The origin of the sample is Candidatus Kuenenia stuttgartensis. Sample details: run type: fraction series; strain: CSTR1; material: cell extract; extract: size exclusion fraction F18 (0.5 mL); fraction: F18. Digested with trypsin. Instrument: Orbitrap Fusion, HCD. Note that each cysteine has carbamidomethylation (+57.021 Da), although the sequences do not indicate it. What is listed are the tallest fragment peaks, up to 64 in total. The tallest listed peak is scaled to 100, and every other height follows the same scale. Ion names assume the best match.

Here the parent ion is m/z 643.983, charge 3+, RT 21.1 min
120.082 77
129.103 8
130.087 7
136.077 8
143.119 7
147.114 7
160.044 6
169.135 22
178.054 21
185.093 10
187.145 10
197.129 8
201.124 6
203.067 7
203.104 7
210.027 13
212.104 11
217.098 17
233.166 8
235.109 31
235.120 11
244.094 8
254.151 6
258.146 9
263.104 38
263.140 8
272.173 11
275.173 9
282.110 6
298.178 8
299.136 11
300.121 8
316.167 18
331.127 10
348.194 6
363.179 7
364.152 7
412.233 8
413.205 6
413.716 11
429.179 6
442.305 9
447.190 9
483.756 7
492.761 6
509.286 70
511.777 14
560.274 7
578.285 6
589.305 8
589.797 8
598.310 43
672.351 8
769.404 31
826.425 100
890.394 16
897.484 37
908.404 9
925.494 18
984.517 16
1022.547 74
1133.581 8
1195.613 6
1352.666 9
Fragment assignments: 147.11 (y1), 275.17 (y2), 412.23 (y3), 509.29 (y4), 672.35 (y5), 769.40 (y6), 826.43 (y7), 413.72 (y7^2+), 925.49 (y8), 1022.55 (y9), 511.78 (y9^2+), 1352.67 (y12), 263.10 (b2), 364.15 (b3), 578.29 (b5), 908.40 (b8), 129.10 (y1-H2O), 130.09 (y1-NH3), 258.15 (y2-NH3), 1133.58 (y10-NH3), 447.19 (b4-H2O), 560.27 (b5-H2O), 890.39 (b8-H2O), 235.11 (a2), 169.14 (int. PV-CO), 185.09 (int. TT-H2O), 197.13 (int. PV), 201.12 (int. LS), 203.07 (int. SD), 203.10 (int. TT), 235.12 (int. PH), 244.09 (int. DQ), 254.15 (int. PVG), 331.13 (int. SDQ), 363.18 (int. PHQ), 120.08 (imm. F), 136.08 (imm. Y)
Ranking: {"FDTTLSDQPVGPYPHQK": 0.99}
Modified residues: none | Chemical formula: C87H128N22O28 | Monoisotopic mass: 1928.9268 Da | Bond coverage: 12 of 16 | Source protein: Hydrazine synthase subunit alpha (kuste2861, Q1Q0T2) | Protein positions: 461-477 | Neutral mass: 1928.927 Da | Cleavage: one end was not made by the enzyme | Stretches of unproven order: F1-D2, T4-L5, S6-Q8